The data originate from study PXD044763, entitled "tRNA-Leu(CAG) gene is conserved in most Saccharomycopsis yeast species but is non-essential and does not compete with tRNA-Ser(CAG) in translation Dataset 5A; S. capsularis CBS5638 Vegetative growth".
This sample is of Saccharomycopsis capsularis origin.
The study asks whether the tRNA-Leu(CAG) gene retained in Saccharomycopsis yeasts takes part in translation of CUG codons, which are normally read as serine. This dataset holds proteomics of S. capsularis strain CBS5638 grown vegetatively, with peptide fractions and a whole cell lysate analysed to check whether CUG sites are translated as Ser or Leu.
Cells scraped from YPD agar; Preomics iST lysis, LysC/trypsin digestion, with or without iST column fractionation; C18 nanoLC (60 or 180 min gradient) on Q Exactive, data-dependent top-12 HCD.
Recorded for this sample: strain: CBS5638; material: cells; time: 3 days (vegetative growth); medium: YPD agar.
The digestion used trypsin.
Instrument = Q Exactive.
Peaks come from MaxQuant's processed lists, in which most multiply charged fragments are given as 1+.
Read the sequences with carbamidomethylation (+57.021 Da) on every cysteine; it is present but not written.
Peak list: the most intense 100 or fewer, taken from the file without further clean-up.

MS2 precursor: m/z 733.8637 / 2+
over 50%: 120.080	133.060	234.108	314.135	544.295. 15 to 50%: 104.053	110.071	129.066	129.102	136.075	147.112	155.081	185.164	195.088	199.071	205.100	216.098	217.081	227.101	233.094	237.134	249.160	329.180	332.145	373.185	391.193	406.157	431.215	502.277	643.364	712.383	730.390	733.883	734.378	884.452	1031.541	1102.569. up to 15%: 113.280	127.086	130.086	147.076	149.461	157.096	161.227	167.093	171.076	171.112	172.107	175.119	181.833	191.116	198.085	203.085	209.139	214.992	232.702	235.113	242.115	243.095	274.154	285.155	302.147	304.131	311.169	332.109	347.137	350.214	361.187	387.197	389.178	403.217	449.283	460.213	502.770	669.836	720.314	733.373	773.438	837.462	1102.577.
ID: GHHVLVSPGFAMTN
P(correct): 99%
Competing matches: none found
PTMs: none
Theoretical neutral mass: 1465.7136 Da
Precursor mass error: -0.5 ppm
Intensity explained: 63%
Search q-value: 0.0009
Neutral mass: 1465.713 Da
Termini: one end was not made by the enzyme
Order not fixed by the main ion series: G1-H2, P8-F10
Labelled peaks: 104.053 imm(M) | 110.071 imm(H) | 120.080 imm(F) | 127.086 internal-PG-28 | 133.060 y1 | 155.081 internal-PG | 167.093 a2 | 195.088 b2 | 203.085 internal-AM | 205.100 internal-MT-28 | 209.139 internal-HV-28 | 216.098 y2-18 | 217.081 y2-17 | 233.094 internal-MT | 234.108 y2 | 235.113 y2 isotope | 237.134 internal-HV | 242.115 internal-SPG | 302.147 internal-PGF | 304.131 internal-AMT | 314.135 b3-18 | 332.145 b3 | 347.137 y3-18 | 373.185 internal-PGFA | 389.178 internal-SPGF | 403.217 a4 | 431.215 b4 | 449.283 internal-HVLV | 544.295 b5 | 643.364 b6 | 712.383 b7-18 | 730.390 b7 | 1031.541 b10 | 1102.577 b11